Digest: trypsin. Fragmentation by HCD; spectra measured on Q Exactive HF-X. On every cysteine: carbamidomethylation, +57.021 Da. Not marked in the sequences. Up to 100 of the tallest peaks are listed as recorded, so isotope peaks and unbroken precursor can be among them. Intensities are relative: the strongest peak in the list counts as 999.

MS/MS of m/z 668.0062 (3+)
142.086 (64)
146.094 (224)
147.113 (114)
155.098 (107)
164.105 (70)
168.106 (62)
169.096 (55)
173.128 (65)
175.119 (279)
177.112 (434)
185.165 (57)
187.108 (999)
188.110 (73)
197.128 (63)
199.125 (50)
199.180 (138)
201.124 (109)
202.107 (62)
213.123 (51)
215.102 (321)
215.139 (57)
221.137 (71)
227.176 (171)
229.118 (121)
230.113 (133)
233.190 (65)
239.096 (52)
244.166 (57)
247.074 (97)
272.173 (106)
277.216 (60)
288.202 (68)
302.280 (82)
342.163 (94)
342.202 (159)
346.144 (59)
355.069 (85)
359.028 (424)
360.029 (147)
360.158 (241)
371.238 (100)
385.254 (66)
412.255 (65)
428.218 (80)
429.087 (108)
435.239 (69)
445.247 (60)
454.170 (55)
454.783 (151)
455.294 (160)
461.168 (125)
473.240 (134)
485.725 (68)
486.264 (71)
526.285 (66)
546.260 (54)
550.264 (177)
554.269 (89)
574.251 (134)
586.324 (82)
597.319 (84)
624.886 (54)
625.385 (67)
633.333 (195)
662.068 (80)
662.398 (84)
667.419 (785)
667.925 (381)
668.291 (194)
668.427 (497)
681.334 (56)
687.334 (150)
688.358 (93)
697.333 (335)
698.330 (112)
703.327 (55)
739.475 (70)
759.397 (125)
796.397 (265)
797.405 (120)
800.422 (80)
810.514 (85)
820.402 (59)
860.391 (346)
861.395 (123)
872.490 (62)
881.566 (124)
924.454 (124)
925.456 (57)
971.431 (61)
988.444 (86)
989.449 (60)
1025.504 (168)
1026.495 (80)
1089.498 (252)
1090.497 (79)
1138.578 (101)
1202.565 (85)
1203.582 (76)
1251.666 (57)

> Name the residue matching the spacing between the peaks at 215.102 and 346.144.
A gap of 131.042 fits methionine (M), residue mass 131.040.

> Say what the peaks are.
175.12 y1, 187.11 a2, 188.11 a2 13C, 215.10 b2, 288.20 y2, 342.20 internal DLL, 346.14 b3, 360.16 internal MDL, 371.24 y3-CH4SO, 435.24 y3, 461.17 b4, 473.24 internal MDLL, 485.73 y7-H2O^2+, 486.26 y4-CH4SO, 546.26 a5, 550.26 y4, 574.25 b5, 633.33 y5-CH4SO, 687.33 b6, 697.33 y5, 698.33 y5 13C, 796.40 y6-CH4SO, 797.41 y6-CH4SO 13C, 800.42 b7, 860.39 y6, 861.40 y6 13C, 924.45 y7-CH4SO, 925.46 y7-CH4SO 13C, 971.43 y7-NH3, 988.44 y7, 989.45 y7 13C, 1025.50 y8-CH4SO, 1089.50 y8, 1090.50 y8 13C, 1138.58 y9-CH4SO, 1202.57 y9, 1251.67 y10-CH4SO

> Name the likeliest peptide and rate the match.
DVMDLLLLTQYFDM[+15.9949]LR [almost certain, 99%]

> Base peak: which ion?
The ion a2 accounts for m/z 187.108: the first 2 residues (DV), charge 1+, minus CO.

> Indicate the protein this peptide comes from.
Band 7 domain-containing protein (Esi_0126_0024, D8LDT1), residues 341 to 356; it is shared, with other genes numbering 1.

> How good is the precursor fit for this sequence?
The theoretical m/z is 668.0057, which gives an error of +0.8 ppm.

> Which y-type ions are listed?
y1, y2, y3, y4, y5, y6, y7, y8 and y9.